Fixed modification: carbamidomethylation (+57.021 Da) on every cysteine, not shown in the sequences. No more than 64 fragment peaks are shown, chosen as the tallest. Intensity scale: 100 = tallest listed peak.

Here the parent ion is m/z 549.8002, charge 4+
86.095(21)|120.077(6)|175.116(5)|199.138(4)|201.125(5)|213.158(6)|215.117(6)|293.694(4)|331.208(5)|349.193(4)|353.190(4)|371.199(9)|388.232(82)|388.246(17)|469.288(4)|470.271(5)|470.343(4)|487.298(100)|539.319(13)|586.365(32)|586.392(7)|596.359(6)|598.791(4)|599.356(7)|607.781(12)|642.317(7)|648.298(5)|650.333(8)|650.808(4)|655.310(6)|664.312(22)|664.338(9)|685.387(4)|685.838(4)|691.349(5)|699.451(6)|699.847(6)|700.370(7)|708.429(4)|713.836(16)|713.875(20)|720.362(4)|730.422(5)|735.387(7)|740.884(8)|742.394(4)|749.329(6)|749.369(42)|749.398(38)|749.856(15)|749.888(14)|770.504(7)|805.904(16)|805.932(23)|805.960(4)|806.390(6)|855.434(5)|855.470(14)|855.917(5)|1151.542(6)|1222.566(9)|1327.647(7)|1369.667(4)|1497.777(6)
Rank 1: KFDSSYDRNTLVAIVVGVGR
Est. probability: 0.90
Alternative assignments: n/a
Mods: none
Precursor error: +0.8 ppm
Explained intensity: 51%
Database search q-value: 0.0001
Labelled peaks: 487.298 (y5), 388.232 (y4), 749.369 (b13(2+)), 586.365 (y6), 664.312 (b11(2+)), 86.095 (imm L/I), 805.904 (b14(2+)), 607.781 (b10(2+)), 371.199 (y4-17), 1327.647 (b11), 213.158 (internal LV), 215.117 (y2-17), 699.451 (y7), 655.310 (b11-18(2+)), 175.116 (y1), 855.434 (b15(2+)), 331.208 (y3), 470.271 (y5-17)

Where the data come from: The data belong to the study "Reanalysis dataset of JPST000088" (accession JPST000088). The sample was prepared from Homo sapiens. Cleaved with trypsin. Instrument used: TripleTOF 5600.